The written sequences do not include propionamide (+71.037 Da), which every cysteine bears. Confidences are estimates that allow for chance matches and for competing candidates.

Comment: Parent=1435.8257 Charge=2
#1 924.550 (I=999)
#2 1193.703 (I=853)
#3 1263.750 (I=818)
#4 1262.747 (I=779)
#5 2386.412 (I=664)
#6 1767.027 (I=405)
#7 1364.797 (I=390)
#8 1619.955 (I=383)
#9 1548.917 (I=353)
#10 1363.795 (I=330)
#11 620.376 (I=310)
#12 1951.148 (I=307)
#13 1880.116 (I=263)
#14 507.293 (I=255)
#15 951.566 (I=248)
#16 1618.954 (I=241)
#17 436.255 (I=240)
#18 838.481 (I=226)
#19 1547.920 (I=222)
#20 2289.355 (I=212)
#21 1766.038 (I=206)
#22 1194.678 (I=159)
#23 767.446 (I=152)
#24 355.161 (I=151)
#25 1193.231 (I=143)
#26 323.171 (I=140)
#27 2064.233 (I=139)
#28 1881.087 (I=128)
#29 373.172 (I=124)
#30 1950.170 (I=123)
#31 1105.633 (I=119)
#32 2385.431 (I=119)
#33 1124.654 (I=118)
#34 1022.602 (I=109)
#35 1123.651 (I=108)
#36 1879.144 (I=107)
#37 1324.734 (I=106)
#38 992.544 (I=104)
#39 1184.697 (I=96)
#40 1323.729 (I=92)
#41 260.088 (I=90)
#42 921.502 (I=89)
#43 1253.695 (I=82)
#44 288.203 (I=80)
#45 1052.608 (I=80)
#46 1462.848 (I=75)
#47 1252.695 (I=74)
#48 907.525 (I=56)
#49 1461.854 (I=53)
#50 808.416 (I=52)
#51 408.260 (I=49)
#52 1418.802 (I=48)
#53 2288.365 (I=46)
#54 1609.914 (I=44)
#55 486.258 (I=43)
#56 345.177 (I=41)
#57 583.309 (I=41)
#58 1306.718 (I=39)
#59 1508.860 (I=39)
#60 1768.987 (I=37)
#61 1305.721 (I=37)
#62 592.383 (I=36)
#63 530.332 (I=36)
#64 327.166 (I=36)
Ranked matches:
1) DGSILPPQLALFAIATPLQPPSILEIR (confident)
Modified residues: none
Calculated mass: 2869.6317 Da
Precursor error: +1.8 ppm
Matched intensity: 64%
Taxon: Homo sapiens
Stretches of unproven order: D1-S3, P7-Q8, I14-A15, P17-L18, P20-I23, L24-E25, I26-R27
Fragment annotation: y2 at 288.203; y4 at 530.332; y8 at 924.550; y9 at 1052.608; y11 at 1262.747; y12 at 1363.795; y14 at 1547.920; y15 at 1618.954; y16 at 1766.038; y18 at 1950.170; y21 at 2288.365; b3 at 260.088; b4 at 373.172; b5 at 486.258; b6 at 583.309; b8 at 808.416; b9 at 921.502; b10 at 992.544; b11 at 1105.633; b12 at 1252.695; b13 at 1323.729; y8-NH3 at 907.525; y22-NH3 2+ at 1184.697; b4-H2O at 355.161; b13-H2O at 1305.721; b13-NH3 at 1306.718; b14-H2O at 1418.802; a4 at 345.177; internal-PPQ at 323.171; internal-LPPQ at 436.255; internal-PPQLA at 507.293; internal-PPQLAL at 620.376; b12 M+1 at 1253.695; y11 M+1 at 1263.750; b13 M+1 at 1324.734; y12 M+1 at 1364.797; y14 M+1 at 1548.917; y15 M+1 at 1619.955; y16 M+1 at 1767.027

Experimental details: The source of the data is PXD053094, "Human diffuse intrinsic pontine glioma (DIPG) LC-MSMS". Source species: Homo sapiens. The study examines how H3.3K27M oncohistones drive CREB5/ID1 expression to sustain stem-like states in diffuse intrinsic pontine glioma cells, and how CREB5 cooperates with BRG1. Flag-tag immunoprecipitation coupled with mass spectrometry was used to identify interaction partners of a Flag-tagged bait, compared with an empty-vector control. The proteins underwent trypsin digestion. Instrument used: Q Exactive HF. Fragmentation used: HCD.